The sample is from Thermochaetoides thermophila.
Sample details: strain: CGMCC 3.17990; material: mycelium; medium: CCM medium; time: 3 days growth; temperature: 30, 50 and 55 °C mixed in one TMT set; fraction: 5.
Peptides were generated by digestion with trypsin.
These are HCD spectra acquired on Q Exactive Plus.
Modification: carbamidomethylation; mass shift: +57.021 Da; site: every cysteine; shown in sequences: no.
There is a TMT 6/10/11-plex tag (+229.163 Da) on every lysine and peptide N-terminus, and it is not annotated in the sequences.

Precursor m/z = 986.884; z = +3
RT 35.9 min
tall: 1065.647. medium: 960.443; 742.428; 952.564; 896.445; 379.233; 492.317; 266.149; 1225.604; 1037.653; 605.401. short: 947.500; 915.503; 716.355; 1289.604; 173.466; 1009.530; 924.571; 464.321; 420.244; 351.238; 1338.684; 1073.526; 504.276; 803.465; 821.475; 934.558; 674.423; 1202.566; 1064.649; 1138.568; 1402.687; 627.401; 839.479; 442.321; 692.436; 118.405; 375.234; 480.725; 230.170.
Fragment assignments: 1065.65 b8; 960.44 y8; 742.43 b5; 952.56 b7; 896.45 y8-CH4SO; 379.23 int. IPPA; 492.32 int. PPALL; 266.15 int. PPA; 1225.60 y11-CH4SO; 1037.65 a8; 605.40 int. PPALLI; 947.50 y17²⁺; 915.50 y17-CH4SO²⁺; 716.36 y6; 1289.60 y11; 1009.53 y9-CH4SO; 924.57 a7; 1338.68 y12-CH4SO; 1073.53 y9; 504.28 y4; 821.48 b6-H2O; 934.56 b7-H2O; 1202.57 y10; 1138.57 y10-CH4SO; 1402.69 y12; 627.40 b4; 839.48 b6; 442.32 b2; 375.23 y3; 480.73 y8²⁺; 230.17 intact tag
Peptide: VLGQDPLIPPALLISEIPM[Oxidation]PDESLR
Probability: 99%
Molecular formula: C131[13C]4H225N30[15N]O40S; Backbone bonds with an ion: 14 of 24; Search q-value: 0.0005; Source protein: Phospho-2-dehydro-3-deoxyheptonate aldolase (CTHT_0044960, G0S988); Residues: 16-40; Protein's organism: Chaetomium thermophilum; Observed mass: 2957.630 Da; Order taken from the database: V1-L2, G3-Q4, P9-L13, P18-M19, P20-D21, S23-R25